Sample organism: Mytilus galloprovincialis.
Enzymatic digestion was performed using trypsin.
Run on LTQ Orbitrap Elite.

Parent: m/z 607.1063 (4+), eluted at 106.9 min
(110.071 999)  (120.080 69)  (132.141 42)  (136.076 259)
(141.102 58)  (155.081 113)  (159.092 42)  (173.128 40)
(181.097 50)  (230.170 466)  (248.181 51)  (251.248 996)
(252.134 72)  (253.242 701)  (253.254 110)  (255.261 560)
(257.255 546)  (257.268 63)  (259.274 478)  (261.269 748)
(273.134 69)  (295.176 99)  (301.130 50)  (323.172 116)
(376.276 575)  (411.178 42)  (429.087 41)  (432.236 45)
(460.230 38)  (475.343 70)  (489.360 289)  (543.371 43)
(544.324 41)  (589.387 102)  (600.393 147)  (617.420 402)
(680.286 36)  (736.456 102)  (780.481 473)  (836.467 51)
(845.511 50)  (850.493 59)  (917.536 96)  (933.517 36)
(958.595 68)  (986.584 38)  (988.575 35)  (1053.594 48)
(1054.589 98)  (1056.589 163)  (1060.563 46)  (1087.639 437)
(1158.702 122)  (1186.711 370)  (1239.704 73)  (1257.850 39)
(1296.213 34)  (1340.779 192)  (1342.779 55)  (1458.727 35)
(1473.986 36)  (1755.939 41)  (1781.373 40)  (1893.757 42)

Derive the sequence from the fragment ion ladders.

Precursor at m/z 607.1063 and 4+, hence neutral mass 2424.396 Da.

y ions in order from the C-terminus, measured from water plus a proton (19.018):
y1 376.276: +357.258 = K(+229.16)
y2 489.360: +113.084 = L/I
y3 617.420: +128.060 = Q
y4 780.481: +163.061 = Y
y5 917.536: +137.055 = H
y6 988.575: +71.039 = A
y 1239.704: +251.129 = a gap (residues unknown)
Intact peptide (MH+) less the final y ion: 1185.70 = a gap (residues unknown)

b ions: N-terminus first, starting mass one proton (1.007):
b 845.511: +844.504 = a gap (residues unknown)
b 958.595: +113.084 = L/I
b 1087.639: +129.044 = E
b 1186.711: +99.072 = V
b 1340.779: +154.068 = possibly G + P (order not shown)

Given the precursor mass, the b ion at 1340.779 and the y ion at 988.575 break bonds that are 97.06 apart: P

So far the sequence reads [844.504]LEV[154.068]PAHYQLK[TMT6plex], with masses in place of the unread parts. Mass does not tell L from I, so L stands for either.

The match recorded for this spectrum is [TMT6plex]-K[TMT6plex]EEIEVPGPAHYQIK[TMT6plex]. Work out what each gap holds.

The gap of 844.504 is [TMT6plex]-K[TMT6plex]EE, calculated 844.506.
The gap of 154.068 is PG, calculated 154.074.
Calculated mass 2424.399 Da; observed 2424.396 Da.

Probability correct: 99%
Annotated peaks:
ion	m/z
y1 +K[TMT6plex]	376.276
y2 +I	489.360
y3 +Q	617.420
y4 +Y	780.481
y5 +H	917.536
y6 +A	988.575
y9 +PGP	1239.704
b3 +[TMT6plex]-K[TMT6plex]EE	845.511
b4 +I	958.595
b5 +E	1087.639
b5++	544.324
b6 +V	1186.711
b8 +PG	1340.779
y3-NH3	600.393
int PGP	252.134
int PGPA	323.172
int PGPAH	460.230
imm. H	110.071
imm. Y	136.076
cleaved tag	230.170